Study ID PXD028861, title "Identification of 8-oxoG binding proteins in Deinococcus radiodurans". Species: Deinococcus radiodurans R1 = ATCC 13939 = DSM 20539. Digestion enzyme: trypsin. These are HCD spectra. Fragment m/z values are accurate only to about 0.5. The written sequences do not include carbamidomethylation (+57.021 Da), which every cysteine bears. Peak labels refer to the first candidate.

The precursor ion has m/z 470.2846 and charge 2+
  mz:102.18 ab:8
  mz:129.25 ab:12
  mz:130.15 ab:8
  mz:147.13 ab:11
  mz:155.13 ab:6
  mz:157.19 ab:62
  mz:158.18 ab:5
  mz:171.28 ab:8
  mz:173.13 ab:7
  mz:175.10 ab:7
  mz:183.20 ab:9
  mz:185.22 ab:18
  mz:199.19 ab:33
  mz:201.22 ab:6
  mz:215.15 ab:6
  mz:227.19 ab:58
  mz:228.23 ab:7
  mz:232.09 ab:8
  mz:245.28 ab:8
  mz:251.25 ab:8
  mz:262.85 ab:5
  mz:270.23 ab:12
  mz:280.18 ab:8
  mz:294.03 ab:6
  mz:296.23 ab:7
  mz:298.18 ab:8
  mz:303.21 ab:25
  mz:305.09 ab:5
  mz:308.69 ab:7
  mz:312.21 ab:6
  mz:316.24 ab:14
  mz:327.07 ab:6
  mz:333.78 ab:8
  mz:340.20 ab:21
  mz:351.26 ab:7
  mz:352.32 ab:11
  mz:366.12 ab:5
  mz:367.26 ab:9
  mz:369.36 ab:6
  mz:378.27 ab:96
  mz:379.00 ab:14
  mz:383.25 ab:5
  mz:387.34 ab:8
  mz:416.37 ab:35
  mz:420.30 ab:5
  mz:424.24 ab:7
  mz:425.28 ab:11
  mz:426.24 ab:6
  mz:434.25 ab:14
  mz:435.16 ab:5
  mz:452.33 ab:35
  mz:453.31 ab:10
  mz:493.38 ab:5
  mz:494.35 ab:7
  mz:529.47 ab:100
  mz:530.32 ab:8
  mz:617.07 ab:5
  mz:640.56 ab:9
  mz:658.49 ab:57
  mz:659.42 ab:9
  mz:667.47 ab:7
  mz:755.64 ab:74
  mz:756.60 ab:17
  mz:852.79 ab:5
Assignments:
ion	m/z
y1 +R	175.10
y2 +G	232.09
y3 +A	303.21
y4 +L	416.37
y5 +L	529.47
y6 +E	658.49
y7 +P	755.64
y7 2+	378.27
b2 +AI	185.22
y2-NH3	215.15
y6-H2O	640.56
a2	157.19
y5 iso1	530.32
y6 iso1	659.42
y7 iso1	756.60
Possible sequences:
#1 AIPELLAGR (prob. 0.99)
Modifications: none; Elemental formula: C42H74N12O12; Precursor mass error: -0.3 ppm; Backbone bonds with an ion: 7 of 8; Protein match: RNA helicase (DR_0335, Q9RXH8); Position in protein: 57-65; Protein's organism: Deinococcus radiodurans; Order taken from the database: A1-I2